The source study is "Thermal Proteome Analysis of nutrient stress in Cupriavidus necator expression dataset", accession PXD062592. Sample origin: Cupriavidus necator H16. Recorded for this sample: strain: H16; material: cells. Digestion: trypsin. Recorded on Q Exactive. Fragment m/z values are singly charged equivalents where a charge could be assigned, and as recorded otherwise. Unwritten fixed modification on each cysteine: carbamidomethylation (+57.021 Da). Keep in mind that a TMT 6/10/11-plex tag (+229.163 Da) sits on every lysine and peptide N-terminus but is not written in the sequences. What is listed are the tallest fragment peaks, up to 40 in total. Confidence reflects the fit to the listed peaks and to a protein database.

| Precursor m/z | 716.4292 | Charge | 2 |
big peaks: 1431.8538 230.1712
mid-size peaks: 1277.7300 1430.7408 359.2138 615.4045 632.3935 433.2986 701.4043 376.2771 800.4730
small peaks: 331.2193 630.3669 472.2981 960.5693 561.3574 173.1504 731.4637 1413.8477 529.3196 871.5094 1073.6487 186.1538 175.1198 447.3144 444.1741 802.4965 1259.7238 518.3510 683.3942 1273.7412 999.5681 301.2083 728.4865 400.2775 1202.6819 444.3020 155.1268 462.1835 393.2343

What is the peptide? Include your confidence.
ELGTAVAQGK
Reliability: near certain, 99%

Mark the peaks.
whole tag = 230.1712; a1 = 331.2193; b1 = 359.2138; y1 = 376.2771; y2 = 433.2986; a2 = 444.3020; b2 = 472.2981; b3 = 529.3196; y3 = 561.3574; b4 = 630.3669; y4 = 632.3935; b5-H2O = 683.3942; b5 = 701.4043; y5 = 731.4637; b6 = 800.4730; y6 = 802.4965; b7 = 871.5094; y8 = 960.5693; b8 = 999.5681; y9 = 1073.6487; p = 1431.8538

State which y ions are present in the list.
y1, y2, y3, y4, y5, y6, y8 and y9.

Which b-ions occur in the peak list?
b1, b2, b3, b4, b5, b6, b7 and b8.

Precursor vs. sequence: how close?
The error is -4.2 ppm relative to the theoretical m/z of 716.4322.

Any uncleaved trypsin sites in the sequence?
Missed cleavages: none.